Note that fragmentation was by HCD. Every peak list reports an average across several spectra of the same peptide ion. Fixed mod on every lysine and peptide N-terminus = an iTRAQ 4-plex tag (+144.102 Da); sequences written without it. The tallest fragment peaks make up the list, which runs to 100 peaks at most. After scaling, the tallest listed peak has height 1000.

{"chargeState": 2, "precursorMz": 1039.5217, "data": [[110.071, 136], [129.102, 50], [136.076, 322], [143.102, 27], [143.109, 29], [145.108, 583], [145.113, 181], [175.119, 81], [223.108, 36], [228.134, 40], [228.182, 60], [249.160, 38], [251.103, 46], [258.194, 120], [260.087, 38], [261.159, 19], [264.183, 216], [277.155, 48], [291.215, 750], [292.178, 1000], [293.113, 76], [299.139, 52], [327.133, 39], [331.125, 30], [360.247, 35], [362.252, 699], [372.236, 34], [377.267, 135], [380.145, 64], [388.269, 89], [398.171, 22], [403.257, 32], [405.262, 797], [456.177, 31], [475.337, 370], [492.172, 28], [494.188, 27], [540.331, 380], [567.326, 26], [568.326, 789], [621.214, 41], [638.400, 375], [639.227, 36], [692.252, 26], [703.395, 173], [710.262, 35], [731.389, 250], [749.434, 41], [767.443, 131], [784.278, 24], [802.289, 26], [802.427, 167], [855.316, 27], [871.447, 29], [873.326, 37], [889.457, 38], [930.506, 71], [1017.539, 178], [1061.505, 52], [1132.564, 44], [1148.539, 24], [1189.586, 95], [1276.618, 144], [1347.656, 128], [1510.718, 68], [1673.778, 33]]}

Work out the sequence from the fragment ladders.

The precursor has m/z 1039.5217 and charge 2+, which gives a neutral mass of 2077.029 Da.

y ladder from the C-terminus, baseline water + proton = 19.018:
y1 291.215: +272.197 = K(+144.10)
y2 362.252: +71.037 = A
y3 475.337: +113.085 = L/I
y4 638.400: +163.063 = Y
y5 767.443: +129.043 = E
y6 930.506: +163.063 = Y
y7 1017.539: +87.033 = S
y8 1132.564: +115.025 = D
y9 1189.586: +57.022 = G
y10 1276.618: +87.032 = S
y11 1347.656: +71.038 = A
y12 1510.718: +163.062 = Y
y13 1673.778: +163.060 = Y
From: last y ion; to: whole peptide (MH+); difference: 404.26 = a gap consistent with F + L/I, after taking off the terminal +144.10

b ions in order from the N-terminus, measured from a proton (1.007):
b1 292.178: +291.171 = F with the terminal +144.10
b2 405.262: +113.084 = L/I
b3 568.326: +163.064 = Y
b4 731.389: +163.063 = Y
b5 802.427: +71.038 = A
b6 889.457: +87.030 = S
b8 1061.505: +172.048 = a gap consistent with D + G
b9 1148.539: +87.034 = S

The assignment is FIYYASGDSYEYLAK, and calculation gives its mass as 2077.029 Da. The masses do not tell L from I, so that choice is not read from the ladders.

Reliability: high
Peak assignments: b1 = 292.178 | b2 = 405.262 | b3 = 568.326 | y1 = 291.215 | y2 = 362.252 | tag ion = 145.108 | a3 = 540.331 | y4 = 638.400 | y3 = 475.337 | Imm-Y = 136.076 | b4 = 731.389 | a1 = 264.183 | y7 = 1017.539 | a4 = 703.395 | b5 = 802.427 | y10 = 1276.618 | a2 = 377.267 | y5 = 767.443 | y11 = 1347.656 | y9 = 1189.586 | internal YE = 293.113 | y6 = 930.506 | y12 = 1510.718 | internal SYE = 380.145 | internal YY-CO = 299.139 | b8 = 1061.505 | internal IY = 277.155 | internal SY = 251.103 | y8 = 1132.564 | y5-H2O = 749.434 | internal YY = 327.133 | internal SGD = 260.087 | b6 = 889.457 | internal IY-CO = 249.160 | internal SY-CO = 223.108 | y13 = 1673.778 | internal YEY = 456.177 | internal ASGD = 331.125 | b6-H2O = 871.447 | b9 = 1148.539 | internal YYA = 398.171